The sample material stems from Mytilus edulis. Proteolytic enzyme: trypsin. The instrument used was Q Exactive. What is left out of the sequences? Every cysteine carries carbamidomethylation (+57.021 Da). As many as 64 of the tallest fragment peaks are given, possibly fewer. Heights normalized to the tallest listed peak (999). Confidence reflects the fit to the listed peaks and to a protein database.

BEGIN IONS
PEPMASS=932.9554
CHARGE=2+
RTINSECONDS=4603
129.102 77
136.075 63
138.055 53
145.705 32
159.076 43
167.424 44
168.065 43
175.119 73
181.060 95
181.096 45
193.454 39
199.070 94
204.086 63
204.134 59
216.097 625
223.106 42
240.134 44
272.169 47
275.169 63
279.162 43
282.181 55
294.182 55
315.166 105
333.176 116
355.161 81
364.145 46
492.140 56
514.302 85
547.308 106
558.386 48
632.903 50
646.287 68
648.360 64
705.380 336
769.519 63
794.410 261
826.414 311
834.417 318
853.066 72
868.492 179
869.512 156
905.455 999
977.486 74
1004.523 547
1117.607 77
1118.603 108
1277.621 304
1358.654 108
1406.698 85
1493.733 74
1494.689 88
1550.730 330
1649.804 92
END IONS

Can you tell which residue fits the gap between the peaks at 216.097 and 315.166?
The observed gap, 99.069, agrees with the residue mass of valine (V), 99.068.

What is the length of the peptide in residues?
Residue count: 18.

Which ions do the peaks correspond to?
ion	m/z
y3	333.176
y5	547.308
y6	648.360
y7	705.380
y8	834.417
y9	905.455
y10	1004.523
y11	1117.607
y15	1550.730
y16	1649.804
b2	216.097
b3	315.166
y1-H2O	129.102
b2-NH3	199.070
b4-NH3	355.161
internal GT	159.076

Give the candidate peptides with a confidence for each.
* SQVGSECLVAEGTTLGEK	confident

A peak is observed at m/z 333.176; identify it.
The peak at m/z 333.176 belongs to y3, i.e. the last 3 residues (GEK), charge 1+.

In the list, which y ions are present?
y3, y5, y6, y7, y8, y9, y10, y11, y15 and y16.